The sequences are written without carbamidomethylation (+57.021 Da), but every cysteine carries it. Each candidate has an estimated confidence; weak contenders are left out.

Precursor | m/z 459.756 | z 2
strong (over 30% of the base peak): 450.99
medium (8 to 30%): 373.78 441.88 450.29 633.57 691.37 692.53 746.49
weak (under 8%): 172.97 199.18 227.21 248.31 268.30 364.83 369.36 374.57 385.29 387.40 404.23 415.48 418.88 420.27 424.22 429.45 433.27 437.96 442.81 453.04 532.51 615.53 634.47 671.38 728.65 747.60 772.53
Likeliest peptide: ATLTFHTK
Probability: 0.99
Modified residues: none; Molecular formula: C42H67N11O12; Theoretical neutral mass: 917.4971 Da; Intensity explained: 64%; Bonds covered: 6 of 7; Neutral mass: 917.497 Da
Ion assignments: 248.31 = y2, 268.30 = b3-H2O, 373.78 = y6++, 385.29 = y3, 424.22 = y7++, 450.99 = precursor-H2O++, 532.51 = y4, 633.57 = y5, 634.47 = y5 iso1, 671.38 = b6, 746.49 = y6, 747.60 = y6 iso1

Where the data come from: Sample details: organism: Glycine max. Enzyme used for proteolysis: trypsin. Instrument | LTQ Orbitrap. Fragment masses are of low resolution, good to about 0.5 m/z.